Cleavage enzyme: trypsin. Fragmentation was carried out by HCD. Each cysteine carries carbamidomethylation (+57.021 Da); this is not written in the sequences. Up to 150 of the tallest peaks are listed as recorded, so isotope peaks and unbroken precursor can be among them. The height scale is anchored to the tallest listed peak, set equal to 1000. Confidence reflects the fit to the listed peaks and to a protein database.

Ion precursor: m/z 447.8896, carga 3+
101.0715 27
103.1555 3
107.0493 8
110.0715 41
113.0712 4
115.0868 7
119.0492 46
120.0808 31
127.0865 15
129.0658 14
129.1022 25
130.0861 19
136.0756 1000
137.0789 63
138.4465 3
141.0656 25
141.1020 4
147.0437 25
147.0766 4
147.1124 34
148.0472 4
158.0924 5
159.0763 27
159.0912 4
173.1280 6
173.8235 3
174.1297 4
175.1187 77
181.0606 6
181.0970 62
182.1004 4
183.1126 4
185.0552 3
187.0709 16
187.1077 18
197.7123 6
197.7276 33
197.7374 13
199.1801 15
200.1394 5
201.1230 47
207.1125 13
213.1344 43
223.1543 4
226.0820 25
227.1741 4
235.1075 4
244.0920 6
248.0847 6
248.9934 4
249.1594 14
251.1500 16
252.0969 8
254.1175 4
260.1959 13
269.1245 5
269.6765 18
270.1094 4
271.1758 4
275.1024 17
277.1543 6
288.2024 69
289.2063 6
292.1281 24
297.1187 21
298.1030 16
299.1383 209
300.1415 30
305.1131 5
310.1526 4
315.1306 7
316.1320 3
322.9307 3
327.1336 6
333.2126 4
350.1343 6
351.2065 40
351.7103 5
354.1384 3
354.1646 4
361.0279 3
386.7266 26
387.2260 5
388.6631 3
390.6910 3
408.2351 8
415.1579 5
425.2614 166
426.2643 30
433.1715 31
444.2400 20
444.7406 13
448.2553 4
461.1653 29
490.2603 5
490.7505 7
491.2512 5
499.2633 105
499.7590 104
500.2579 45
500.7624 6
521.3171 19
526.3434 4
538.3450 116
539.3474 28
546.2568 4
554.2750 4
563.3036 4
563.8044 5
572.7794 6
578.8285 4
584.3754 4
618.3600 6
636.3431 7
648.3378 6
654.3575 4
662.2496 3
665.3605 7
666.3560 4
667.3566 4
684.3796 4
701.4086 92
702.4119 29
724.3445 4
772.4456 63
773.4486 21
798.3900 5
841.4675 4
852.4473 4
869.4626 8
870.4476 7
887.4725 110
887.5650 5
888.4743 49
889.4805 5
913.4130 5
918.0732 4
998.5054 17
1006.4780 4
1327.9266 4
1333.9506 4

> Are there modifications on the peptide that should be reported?
Yes. Modification entry: deamidation on N4.

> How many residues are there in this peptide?
10 amino acid residues.

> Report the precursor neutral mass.
1340.647 Da; that is (m/z − 1.00728) times 3.

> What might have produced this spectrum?
YYQN[Deamidated]AYLHLR
Posterior probability: 99%
Other candidates: nothing close

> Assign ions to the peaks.
175.1187 (y1), 288.2024 (y2), 425.2614 (y3), 213.1344 (y3^2), 538.3450 (y4), 269.6765 (y4^2), 701.4086 (y5), 351.2065 (y5^2), 772.4456 (y6), 386.7266 (y6^2), 887.4725 (y7), 444.2400 (y7^2), 327.1336 (b2), 158.0924 (y1-NH3), 271.1758 (y2-NH3), 408.2351 (y3-NH3), 521.3171 (y4-NH3), 684.3796 (y5-NH3), 870.4476 (y7-NH3), 998.5054 (y8-NH3), 499.7590 (y8-NH3^2), 299.1383 (a2), 159.0763 (int N[Deamidated]A-CO), 187.0709 (int N[Deamidated]A), 207.1125 (int AY-CO), 223.1543 (int LH-CO), 235.1075 (int AY), 244.0920 (int QN[Deamidated]), 249.1594 (int YL-CO), 251.1500 (int LH), 277.1543 (int YL), 292.1281 (int YQ), 315.1306 (int QN[Deamidated]A), 350.1343 (int N[Deamidated]AY), 101.0715 (imm(Q)), 110.0715 (imm(H)), 136.0756 (imm(Y)), 137.0789 (imm(Y) isotope), 289.2063 (y2 isotope), 300.1415 (a2 isotope), 316.1320 (int QN[Deamidated]A isotope), 351.7103 (y5^2 isotope), 387.2260 (y6^2 isotope), 426.2643 (y3 isotope), 444.7406 (y7^2 isotope), 500.2579 (y8-NH3^2 isotope), 500.7624 (y8-NH3^2 2nd isotope), 539.3474 (y4 isotope), 702.4119 (y5 isotope), 773.4486 (y6 isotope), 888.4743 (y7 isotope), 889.4805 (y7 2nd isotope)

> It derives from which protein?
Alpha-2-macroglobulin-like protein 1 (A2ML1, A8K2U0), residues 434 to 443.

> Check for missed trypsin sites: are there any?
Zero missed sites.

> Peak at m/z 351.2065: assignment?
mz=351.2065; ion=y5^2; description=the last 5 residues (YLHLR), charge 2+